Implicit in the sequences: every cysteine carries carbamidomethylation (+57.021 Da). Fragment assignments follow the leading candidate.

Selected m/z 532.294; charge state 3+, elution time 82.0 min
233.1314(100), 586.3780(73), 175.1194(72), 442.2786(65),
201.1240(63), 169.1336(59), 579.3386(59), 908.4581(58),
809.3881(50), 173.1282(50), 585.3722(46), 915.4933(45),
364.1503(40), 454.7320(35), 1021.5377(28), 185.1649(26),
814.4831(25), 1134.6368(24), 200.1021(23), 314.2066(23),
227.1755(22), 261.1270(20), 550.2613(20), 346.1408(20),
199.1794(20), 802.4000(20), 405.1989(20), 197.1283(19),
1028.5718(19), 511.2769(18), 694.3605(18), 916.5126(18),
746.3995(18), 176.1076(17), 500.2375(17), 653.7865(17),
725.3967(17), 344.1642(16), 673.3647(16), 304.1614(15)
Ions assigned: [(173.1282, "internal-TV-CO"), (175.1194, "y_1"), (197.1283, "b_2-CH4SO"), (199.1794, "internal-LI-CO"), (201.1240, "internal-TV"), (227.1755, "internal-LI"), (233.1314, "a_2"), (261.1270, "b_2"), (314.2066, "internal-ITV"), (344.1642, "b_3-H2O"), (405.1989, "y_7++"), (442.2786, "y_4"), (454.7320, "y_8++"), (511.2769, "y_9++"), (579.3386, "y_5"), (694.3605, "y_6"), (809.3881, "y_7"), (908.4581, "y_8"), (1021.5377, "y_9"), (1134.6368, "y_10")]
Top candidate: M(ox)ITVLIVDDHPAVR (prob. 0.99)
Elemental formula: C70H119N19O21S | Intensity explained: 59% | Taxon: Cupriavidus metallidurans | Neutral mass: 1593.860 Da | Order not shown by the fragments: M1-I2, T3-V4, P11-V13

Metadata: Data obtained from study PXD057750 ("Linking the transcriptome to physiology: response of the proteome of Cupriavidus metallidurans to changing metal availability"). In terms of species, the sample is from Cupriavidus metallidurans CH34. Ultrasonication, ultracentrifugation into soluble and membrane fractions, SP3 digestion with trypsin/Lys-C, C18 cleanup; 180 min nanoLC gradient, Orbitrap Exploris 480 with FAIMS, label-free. Experimental condition: medium: Tris-buffered mineral salt medium with sodium gluconate. Proteins were proteolysed with trypsin. Acquisition details: instrument Orbitrap Exploris 480, fragmentation HCD.